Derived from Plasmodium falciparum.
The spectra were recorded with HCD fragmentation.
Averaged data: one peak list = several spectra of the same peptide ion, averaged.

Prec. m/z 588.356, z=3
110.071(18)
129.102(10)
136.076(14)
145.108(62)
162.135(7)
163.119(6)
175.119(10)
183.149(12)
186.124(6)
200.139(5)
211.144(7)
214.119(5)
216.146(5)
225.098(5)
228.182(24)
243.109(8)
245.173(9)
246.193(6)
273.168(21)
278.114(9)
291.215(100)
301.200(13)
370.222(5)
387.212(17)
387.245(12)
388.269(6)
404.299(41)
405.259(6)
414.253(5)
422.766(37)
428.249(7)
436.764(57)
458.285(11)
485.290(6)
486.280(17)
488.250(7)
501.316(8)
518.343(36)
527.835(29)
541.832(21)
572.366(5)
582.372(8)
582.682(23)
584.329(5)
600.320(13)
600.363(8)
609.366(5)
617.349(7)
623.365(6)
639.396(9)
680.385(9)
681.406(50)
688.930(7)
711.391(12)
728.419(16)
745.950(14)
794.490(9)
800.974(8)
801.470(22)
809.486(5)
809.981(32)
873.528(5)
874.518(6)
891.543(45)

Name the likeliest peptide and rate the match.
[+144.1021]-QNVNK[+144.1021]PIYNLK[+144.1021]
Estimated confidence: 99%
Could also be: none found

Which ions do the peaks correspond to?
136.076 [Y immonium]; 145.108 [cleaved tag]; 183.149 [int(PI-CO)]; 186.124 [int(NV-CO)]; 211.144 [int(PI)]; 214.119 [int(NV)]; 245.173 [a1]; 273.168 [b1]; 278.114 [int(YN)]; 291.215 [y1]; 387.212 [b2]; 387.245 [int(NK[+144.1021])]; 404.299 [y2]; 428.249 [b5-NH3^2]; 436.764 [b5^2]; 458.285 [a3]; 485.290 [b6^2]; 486.280 [b3]; 488.250 [int(PIYN)]; 501.316 [y3-NH3]; 518.343 [y3]; 541.832 [b7^2]; 582.372 [y7^2]; 582.682 [prec-NH3^3]; 600.320 [b4]; 600.363 [int(NVNK[+144.1021])]; 623.365 [b8^2]; 639.396 [y8^2]; 680.385 [b9^2]; 681.406 [y4]; 688.930 [y9^2]; 728.419 [b10-NH3^2]; 745.950 [y10^2]; 794.490 [y5]; 874.518 [y6-NH3]; 891.543 [y6]